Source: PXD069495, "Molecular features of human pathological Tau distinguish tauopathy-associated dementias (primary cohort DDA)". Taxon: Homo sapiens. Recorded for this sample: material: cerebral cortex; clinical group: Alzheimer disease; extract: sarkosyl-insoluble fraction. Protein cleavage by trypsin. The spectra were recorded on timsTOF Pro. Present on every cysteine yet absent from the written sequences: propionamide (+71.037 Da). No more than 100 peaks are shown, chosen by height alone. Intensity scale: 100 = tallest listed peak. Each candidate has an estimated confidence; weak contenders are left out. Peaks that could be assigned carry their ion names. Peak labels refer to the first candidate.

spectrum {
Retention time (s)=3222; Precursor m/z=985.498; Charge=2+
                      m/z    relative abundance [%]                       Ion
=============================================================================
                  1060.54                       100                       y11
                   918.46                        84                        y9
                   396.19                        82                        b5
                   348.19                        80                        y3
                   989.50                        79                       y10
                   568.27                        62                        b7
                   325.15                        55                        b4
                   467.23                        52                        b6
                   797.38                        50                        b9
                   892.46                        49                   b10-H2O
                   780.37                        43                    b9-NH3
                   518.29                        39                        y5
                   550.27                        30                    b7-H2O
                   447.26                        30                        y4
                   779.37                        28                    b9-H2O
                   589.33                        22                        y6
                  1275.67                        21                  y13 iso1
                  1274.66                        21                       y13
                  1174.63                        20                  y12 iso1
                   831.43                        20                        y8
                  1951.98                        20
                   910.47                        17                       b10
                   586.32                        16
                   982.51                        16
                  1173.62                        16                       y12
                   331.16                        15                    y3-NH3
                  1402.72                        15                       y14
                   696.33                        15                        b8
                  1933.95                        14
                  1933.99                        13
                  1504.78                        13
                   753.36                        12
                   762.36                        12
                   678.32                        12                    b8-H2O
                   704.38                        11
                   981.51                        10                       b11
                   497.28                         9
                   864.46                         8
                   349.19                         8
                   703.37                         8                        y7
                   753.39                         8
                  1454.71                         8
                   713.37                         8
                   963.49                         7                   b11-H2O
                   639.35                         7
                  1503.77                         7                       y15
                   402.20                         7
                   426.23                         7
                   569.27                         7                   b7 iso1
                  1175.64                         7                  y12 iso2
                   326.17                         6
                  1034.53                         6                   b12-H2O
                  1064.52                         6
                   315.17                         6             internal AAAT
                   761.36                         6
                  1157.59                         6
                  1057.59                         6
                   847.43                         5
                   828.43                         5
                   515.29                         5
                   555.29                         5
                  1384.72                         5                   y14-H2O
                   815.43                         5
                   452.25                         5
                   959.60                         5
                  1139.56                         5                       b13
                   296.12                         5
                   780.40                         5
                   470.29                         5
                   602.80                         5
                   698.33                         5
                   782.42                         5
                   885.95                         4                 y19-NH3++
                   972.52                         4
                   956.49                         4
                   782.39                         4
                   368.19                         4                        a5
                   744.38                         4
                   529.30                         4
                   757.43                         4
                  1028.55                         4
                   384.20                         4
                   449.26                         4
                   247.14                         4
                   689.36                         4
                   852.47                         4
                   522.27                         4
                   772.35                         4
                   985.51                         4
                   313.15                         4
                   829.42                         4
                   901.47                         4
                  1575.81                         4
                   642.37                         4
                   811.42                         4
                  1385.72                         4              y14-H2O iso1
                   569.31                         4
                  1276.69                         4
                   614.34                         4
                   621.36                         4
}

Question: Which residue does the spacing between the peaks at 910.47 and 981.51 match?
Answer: The residue matching the gap of 71.04 is alanine (A), residue mass 71.04.

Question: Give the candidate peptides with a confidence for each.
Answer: (pyro)-QAAAAATQTIAASQNAAVSNK
Estimated probability: 99%

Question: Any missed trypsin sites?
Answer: There are none.